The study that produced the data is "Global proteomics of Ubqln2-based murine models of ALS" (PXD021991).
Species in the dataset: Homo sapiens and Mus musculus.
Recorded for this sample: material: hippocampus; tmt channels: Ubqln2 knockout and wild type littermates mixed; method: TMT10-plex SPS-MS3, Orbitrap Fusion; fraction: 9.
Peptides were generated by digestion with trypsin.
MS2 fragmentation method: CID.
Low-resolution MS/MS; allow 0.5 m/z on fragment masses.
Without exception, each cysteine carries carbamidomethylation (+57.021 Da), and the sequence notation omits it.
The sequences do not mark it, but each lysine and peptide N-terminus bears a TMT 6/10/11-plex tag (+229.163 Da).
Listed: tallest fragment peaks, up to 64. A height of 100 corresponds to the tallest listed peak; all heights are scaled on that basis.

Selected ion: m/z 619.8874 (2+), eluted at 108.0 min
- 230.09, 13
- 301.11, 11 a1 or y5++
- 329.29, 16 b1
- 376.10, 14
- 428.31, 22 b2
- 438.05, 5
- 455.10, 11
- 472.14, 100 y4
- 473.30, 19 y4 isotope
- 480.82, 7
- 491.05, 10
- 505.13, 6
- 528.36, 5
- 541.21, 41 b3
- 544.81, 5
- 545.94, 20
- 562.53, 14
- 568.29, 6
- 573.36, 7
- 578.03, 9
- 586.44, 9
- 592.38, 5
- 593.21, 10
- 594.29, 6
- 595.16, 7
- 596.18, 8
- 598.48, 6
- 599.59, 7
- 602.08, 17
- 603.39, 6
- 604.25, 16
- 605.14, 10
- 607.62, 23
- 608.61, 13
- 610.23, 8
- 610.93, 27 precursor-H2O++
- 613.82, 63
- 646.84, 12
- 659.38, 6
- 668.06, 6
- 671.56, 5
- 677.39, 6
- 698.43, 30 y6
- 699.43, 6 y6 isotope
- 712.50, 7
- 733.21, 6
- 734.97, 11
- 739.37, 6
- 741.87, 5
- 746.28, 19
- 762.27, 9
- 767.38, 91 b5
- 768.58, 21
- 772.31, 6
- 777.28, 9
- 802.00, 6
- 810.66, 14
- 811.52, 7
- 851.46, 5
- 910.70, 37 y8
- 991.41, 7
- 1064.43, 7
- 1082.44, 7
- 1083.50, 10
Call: VVLPEPSIR, probability 99%
Molecular formula: C54[13C]4H100N13[15N]O15
Calculated monoisotopic mass: 1237.7597 Da
Precursor mass error: +0.4 ppm
Protein match: G protein-coupled receptor kinase 3 (Grk3, Q3UYH7)
Measured neutral mass: 1237.760 Da
Order not fixed by the main ion series: P4-E5, P6-R9